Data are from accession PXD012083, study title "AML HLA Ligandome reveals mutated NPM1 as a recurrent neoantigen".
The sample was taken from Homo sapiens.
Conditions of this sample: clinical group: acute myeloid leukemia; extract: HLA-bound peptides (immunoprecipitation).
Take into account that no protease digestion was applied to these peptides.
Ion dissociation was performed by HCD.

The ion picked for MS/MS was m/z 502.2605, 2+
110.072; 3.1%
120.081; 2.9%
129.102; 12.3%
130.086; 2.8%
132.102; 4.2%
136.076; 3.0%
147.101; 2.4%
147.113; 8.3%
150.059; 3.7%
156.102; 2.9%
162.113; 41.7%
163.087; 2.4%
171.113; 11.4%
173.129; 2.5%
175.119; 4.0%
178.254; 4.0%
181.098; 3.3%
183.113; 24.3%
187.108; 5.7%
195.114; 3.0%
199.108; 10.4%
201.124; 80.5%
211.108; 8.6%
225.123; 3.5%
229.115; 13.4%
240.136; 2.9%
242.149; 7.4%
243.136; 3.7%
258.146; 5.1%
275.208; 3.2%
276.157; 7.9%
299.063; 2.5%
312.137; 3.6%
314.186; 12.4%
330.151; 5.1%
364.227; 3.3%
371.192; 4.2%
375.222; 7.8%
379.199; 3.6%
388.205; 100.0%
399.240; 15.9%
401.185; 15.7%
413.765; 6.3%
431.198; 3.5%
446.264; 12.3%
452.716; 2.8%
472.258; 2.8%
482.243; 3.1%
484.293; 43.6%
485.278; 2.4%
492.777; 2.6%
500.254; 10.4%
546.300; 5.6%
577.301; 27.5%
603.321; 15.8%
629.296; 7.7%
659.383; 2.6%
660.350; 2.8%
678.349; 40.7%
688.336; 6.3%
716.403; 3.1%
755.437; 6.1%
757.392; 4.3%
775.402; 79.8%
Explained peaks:
mz,ion
129.10,y1-H2O
130.09,y1-NH3
147.11,y1
171.11,internal AV
181.10,internal PT-H2O
199.11,internal PT
201.12,a2
211.11,b2-H2O
229.12,b2
258.15,y2-H2O
276.16,y2
312.14,internal PTM-H2O
330.15,internal PTM
375.22,y3
379.20,y7-H2O++
388.21,y7++
401.19,internal PTMA
431.20,internal MAVE
446.26,y4
500.25,internal PTMAV
577.30,y5
629.30,b6
678.35,y6
757.39,y7-H2O
775.40,y7
Candidate: EVPTMAVEK, 99%
PTMs: none
Elemental formula: C43H74N10O15S
Monoisotopic mass: 1002.5056 Da
Mass error: +0.9 ppm
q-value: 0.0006
Protein match: DNA-directed RNA polymerases I and III subunit RPAC1 (POLR1C, O15160)
Observed mass: 1002.506 Da
Order taken from the database: E1-V2